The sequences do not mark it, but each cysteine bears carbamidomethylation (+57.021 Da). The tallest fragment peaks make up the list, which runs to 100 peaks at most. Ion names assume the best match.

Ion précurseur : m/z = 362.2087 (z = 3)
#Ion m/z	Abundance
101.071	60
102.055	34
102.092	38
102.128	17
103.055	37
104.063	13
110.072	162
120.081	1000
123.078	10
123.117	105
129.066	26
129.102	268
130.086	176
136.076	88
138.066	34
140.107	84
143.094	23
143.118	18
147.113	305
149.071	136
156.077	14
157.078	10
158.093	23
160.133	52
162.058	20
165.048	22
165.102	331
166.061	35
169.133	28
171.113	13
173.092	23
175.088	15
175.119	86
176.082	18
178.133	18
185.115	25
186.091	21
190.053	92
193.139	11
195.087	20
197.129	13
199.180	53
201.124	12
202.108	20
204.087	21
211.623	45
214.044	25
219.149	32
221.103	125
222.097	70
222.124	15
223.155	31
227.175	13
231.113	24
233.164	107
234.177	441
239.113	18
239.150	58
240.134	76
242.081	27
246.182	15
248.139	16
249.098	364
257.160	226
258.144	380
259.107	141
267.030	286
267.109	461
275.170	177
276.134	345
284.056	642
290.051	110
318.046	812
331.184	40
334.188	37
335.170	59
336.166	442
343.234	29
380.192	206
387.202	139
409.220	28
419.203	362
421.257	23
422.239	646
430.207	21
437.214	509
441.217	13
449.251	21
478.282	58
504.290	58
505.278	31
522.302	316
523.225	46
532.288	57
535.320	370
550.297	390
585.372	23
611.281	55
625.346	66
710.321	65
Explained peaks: 147.113 (y1 +K), 275.170 (y2 +Q), 422.239 (y3 +F), 211.623 (y3^2), 535.320 (y4 +L), 267.109 (b2 +EH), 380.192 (b3 +I), 437.214 (b4 +G), 550.297 (b5 +L), 129.102 (y1-H2O), 130.086 (y1-NH3), 257.160 (y2-H2O), 258.144 (y2-NH3), 249.098 (b2-H2O), 419.203 (b4-H2O), 532.288 (b5-H2O), 102.055 (a1), 239.113 (a2), 409.220 (a4), 522.302 (a5), 143.118 (internal-IG-CO), 171.113 (internal-IG), 199.180 (internal-LL-CO), 227.175 (internal-LL), 248.139 (internal-FQ-CO), 276.134 (internal-FQ), 421.257 (internal-HIGL), 101.071 (immonium Q), 110.072 (immonium H), 120.081 (immonium F)
Peptide: EHIGLLFQK, probability 0.99
Modifications: none; Elemental formula: C51H81N13O13; Monoisotopic mass: 1083.6077 Da; Precursor error: -3.1 ppm; Explained intensity: 55%; Cleavages seen: 7 of 8; Species: Danio rerio; Neutral mass: 1083.604 Da

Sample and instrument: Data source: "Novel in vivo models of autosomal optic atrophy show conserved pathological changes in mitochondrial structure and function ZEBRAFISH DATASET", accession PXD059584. organism=Danio rerio. The digest was prepared with trypsin. The peptides were measured on Q Exactive. The peak lists were processed by MaxQuant, which moves fragments of known charge to their 1+ m/z.